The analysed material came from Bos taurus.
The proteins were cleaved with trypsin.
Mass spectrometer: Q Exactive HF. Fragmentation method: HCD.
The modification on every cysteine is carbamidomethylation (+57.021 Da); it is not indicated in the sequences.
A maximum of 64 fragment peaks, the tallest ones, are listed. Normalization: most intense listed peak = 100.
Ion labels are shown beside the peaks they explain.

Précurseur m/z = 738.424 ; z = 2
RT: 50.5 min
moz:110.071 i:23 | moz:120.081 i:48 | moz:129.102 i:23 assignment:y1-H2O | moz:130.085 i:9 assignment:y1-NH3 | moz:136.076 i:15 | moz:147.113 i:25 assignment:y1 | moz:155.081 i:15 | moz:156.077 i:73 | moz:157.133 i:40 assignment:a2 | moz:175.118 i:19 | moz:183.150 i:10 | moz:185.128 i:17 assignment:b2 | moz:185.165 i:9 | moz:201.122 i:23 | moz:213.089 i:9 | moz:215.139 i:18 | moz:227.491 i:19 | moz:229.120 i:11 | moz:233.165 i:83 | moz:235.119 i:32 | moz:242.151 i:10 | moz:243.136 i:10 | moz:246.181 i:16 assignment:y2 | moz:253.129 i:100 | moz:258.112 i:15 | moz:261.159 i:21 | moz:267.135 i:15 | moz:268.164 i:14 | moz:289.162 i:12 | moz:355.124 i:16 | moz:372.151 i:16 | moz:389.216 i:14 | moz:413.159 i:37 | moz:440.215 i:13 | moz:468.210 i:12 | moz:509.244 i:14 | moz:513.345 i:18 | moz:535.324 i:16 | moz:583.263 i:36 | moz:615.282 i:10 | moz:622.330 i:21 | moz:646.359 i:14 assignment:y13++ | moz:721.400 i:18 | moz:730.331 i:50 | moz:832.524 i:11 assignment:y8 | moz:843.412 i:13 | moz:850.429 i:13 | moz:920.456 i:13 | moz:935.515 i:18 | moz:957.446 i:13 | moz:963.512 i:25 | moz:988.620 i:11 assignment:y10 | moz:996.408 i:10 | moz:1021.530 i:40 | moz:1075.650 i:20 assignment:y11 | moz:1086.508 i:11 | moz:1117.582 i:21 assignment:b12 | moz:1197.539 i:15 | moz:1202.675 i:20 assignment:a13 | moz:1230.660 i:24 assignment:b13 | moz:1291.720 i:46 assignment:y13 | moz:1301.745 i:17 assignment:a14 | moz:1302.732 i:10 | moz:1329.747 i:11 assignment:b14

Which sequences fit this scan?
AISESGVALTSTLVK
Assignment confidence: 90%

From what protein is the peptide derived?
Carboxylic ester hydrolase (CES1, Q2KJ30), residues 244 to 258.

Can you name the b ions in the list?
b2, b12, b13 and b14.

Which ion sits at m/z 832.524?
m/z 832.524, ion y8, the last 8 residues (ALTSTLVK), charge 1+.